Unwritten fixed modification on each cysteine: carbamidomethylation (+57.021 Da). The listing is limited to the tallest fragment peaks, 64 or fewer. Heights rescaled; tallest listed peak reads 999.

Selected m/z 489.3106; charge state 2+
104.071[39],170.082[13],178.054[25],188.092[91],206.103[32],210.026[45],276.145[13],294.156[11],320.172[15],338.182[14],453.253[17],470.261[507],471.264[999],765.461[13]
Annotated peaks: 765.461 y(7)
Suggested sequence: VIHLSLAPK
Reliability: about even, 60%
Not ruled out: n/a
Measured neutral mass: 976.607 Da

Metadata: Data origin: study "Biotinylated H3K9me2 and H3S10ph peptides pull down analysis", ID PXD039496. Origin (species): Mus musculus. Conditions of this sample: strain: EGFP-SSC cell line; material: spermatogonial stem cell lysate; treatment: H3K9me2 peptide bait; time: 48 h differentiation co-culture; extract: biotin-streptavidin peptide pull-down, on-bead digest. enzyme=trypsin. The spectra were recorded on Orbitrap Fusion Lumos. Peaks come from MaxQuant's processed lists, in which most multiply charged fragments are given as 1+.